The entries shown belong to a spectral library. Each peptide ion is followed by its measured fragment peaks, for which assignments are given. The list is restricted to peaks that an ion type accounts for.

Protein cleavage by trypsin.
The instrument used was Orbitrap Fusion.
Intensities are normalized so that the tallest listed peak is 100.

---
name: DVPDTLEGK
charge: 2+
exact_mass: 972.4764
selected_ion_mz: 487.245
mass_to_charge: [169.1329,185.0917,186.1230,187.1074,197.1281,199.0708,204.1339,213.0865,215.1023,215.1378,217.0819,243.1338,296.1240,300.1547,312.1541,314.1339,315.1665,330.1659,333.1761,344.1812,371.1917,380.1967,427.2181,446.2609,459.2092,529.2958,547.3078,556.2601,613.2844,644.3196,662.3342,741.3715,759.3868]
ab: [1,9,4,100,2,1,24,17,10,4,2,2,7,2,4,20,12,2,13,2,7,46,7,9,2,3,27,11,2,4,36,4,43]
ann: ["int VP-CO","int PD-CO","y2-H2O+","a2+","int VP","int DT-H2O","y2+","int PD","b2+","int TL","int DT","int LE","int PDT-H2O","int LEG","b3+","int PDT","y3-H2O+","int DTL","y3+","int TLE","y7-H2O++","y7++","int PDTL","y4+","int DTLE","y5-H2O+","y5+","int PDTLE","int PDTLEG","y6-H2O+","y6+","y7-H2O+","y7+"]
Probability: 0.99

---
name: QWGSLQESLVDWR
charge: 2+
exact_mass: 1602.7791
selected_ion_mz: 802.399
mass_to_charge: [159.0918,173.1282,175.1186,201.1217,287.1493,361.1974,775.4074,793.3873,904.4510,1032.5183,1289.6462,1290.6471]
ab: [10,6,12,11,25,100,16,16,15,13,28,38]
ann: ["imm(W)","int SL-CO","y1+","int SL","a2+","y2+","y6+","parent-H2O++","y7+","y8+","y11+","y11+ M+1"]
Probability: 0.99